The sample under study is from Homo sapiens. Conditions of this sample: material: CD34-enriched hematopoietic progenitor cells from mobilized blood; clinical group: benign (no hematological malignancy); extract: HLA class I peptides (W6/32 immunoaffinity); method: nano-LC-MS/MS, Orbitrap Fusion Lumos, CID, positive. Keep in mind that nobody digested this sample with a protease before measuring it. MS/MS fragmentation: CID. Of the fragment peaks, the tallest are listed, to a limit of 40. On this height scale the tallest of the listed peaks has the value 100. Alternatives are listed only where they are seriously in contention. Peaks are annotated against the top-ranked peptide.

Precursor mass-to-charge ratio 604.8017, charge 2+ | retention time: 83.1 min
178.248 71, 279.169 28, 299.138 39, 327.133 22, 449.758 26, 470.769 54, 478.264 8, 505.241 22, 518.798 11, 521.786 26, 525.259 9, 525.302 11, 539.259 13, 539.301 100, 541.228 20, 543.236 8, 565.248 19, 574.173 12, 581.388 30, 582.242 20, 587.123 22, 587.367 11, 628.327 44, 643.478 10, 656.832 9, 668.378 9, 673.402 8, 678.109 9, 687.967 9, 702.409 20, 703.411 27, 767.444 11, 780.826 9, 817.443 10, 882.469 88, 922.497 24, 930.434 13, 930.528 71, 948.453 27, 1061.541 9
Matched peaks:
882.469	y7
299.138	a2
279.169	y2
327.133	b2
541.228	b4
539.259	b8²⁺
930.434	b7
767.444	y6
668.378	y5
Peptide: YYDVKFNFL, 0.99
PTMs: none
Error: -2.1 ppm
Bonds covered: 5 of 8
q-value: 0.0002
Species: Homo sapiens